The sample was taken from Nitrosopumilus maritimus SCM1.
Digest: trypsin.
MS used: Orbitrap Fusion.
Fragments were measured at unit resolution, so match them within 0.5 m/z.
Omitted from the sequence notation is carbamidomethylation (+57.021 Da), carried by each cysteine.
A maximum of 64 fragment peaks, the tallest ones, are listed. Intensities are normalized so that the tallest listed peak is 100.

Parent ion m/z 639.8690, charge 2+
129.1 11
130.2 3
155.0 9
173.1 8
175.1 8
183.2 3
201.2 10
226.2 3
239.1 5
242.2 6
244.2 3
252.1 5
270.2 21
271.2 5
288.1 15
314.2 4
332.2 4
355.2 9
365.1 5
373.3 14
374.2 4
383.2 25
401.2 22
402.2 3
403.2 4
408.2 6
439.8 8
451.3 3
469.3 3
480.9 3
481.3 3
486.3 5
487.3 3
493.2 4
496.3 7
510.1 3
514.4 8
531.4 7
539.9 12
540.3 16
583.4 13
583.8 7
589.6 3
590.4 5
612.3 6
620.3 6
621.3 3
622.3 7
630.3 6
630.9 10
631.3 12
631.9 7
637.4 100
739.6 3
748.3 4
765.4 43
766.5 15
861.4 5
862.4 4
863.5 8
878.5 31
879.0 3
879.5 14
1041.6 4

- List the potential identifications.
  * LSSIIKPHNNR, 99%

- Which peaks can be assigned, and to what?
  y5 637.4, y6 765.4, y7 878.5, b4-H2O or y6++ 383.2, b4 401.2, b3-H2O 270.2, y4 540.3, y6 13C 766.5, b3 288.1, a4 373.3, y10++ 583.4, y9++ 539.9, b2 201.2, precursor-H2O++ 630.9, y1 175.1, b5 514.4, a2 173.1, y7++ 439.8, y5-NH3 620.3, a5 486.3, y6-NH3 748.3, y3 403.2, b4 13C 402.2, b2-H2O 183.2, b7 739.6

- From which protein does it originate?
  Fructose-bisphosphate aldolase (Nmar_1078, A9A4J6), residues 9 to 19.

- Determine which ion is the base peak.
  Peak m/z 637.4 -> y5: the last 5 residues (PHNNR), charge 1+.

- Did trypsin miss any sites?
  None were missed.